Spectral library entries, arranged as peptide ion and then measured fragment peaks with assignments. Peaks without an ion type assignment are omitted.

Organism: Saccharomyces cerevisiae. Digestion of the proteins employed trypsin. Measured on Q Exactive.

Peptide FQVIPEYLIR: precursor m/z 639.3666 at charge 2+
```
101.0710 14 = Q immonium
120.0806 745 = F immonium
136.0754 106 = Y immonium
175.1183 94 = y1
185.1640 23 = int VI-CO
200.1387 13 = int QV-CO
213.1587 10 = int VI
227.1017 30 = int PE
228.1334 31 = int QV
248.1390 32 = a2
259.1070 134 = b2-NH3
276.1333 943 = b2
288.2020 11 = y2
341.2169 12 = int QVI
358.1749 40 = b3-NH3
375.2014 390 = b3
390.1654 38 = int PEY
395.7255 27 = y6^2
503.2456 42 = int IPEY
547.3220 12 = y4-NH3
564.3490 107 = y4
616.3322 29 = int PEYLI
693.3918 13 = y5
772.4356 12 = y6-H2O
773.4167 41 = y6-NH3
790.4423 999 = y6
903.5259 312 = y7
1002.5945 556 = y8
1113.6249 33 = y9-NH3
```
Confidence in the match: 0.99

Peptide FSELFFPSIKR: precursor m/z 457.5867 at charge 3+
```
102.0552 75 = E immonium
120.0807 999 = F immonium
175.1187 121 = y1
185.0913 13 = int PS
189.0865 26 = int SE-CO
200.1394 77 = y3-NH3^2
207.1118 92 = a2
215.1384 80 = int EL-CO
217.0807 93 = int SE
233.1641 52 = int LF-CO
235.1058 51 = b2
243.1329 53 = int EL
261.1588 48 = int LF
300.6944 63 = y5^2
330.1658 66 = int SEL
346.1378 41 = b3-H2O
364.1504 19 = b3
374.2303 27 = y6^2
449.2372 14 = a4
477.2294 18 = b4
503.3264 52 = y4
582.3702 19 = y5-H2O
583.3529 20 = y5-NH3
600.3813 399 = y5
747.4484 136 = y6
894.5135 118 = y7
```
Confidence in the match: 0.99

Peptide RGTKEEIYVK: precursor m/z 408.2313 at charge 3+
```
86.0968 654 = L/I immonium
101.1074 33 = K immonium
102.0552 186 = E immonium
129.1021 999 = y1-H2O
129.1119 32 = a1
130.0860 498 = y1-NH3
136.0755 579 = Y immonium
147.1124 522 = y1
214.1285 34 = b2
215.1377 33 = int EI-CO
243.1341 62 = int EI
246.1812 241 = y2
277.1550 65 = int IY
277.6555 94 = b5-H2O^2
286.6601 110 = b5^2
287.1834 60 = a3
297.1654 32 = b3-H2O
315.1777 215 = b3
351.1829 108 = b6^2
372.1761 28 = int EEI
406.1980 66 = int EIY
443.2706 251 = b4
489.2561 54 = b8^2
522.3273 119 = y4
554.3052 38 = b5-H2O
572.3150 61 = b5
651.3692 100 = y5
701.3546 129 = b6
780.4136 59 = y6
814.4374 59 = b7
977.5007 31 = b8
```
Confidence in the match: 0.99

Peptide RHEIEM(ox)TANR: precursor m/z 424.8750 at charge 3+
```
102.0557 669 = E immonium
110.0716 241 = H immonium
112.0872 354 = R-NH3 immonium
147.5878 63 = b2^2
175.1192 999 = y1
289.1615 93 = y2
294.1690 119 = b2
333.1732 118 = b5^2
423.2102 595 = b3
443.2380 85 = y4-H2O
461.2480 320 = y4
536.2961 106 = b4
544.2881 225 = y5-CH4SO
637.3387 94 = a5
665.3337 106 = b5
673.3235 118 = y6-CH4SO
737.3207 114 = y6
```
Confidence in the match: 0.99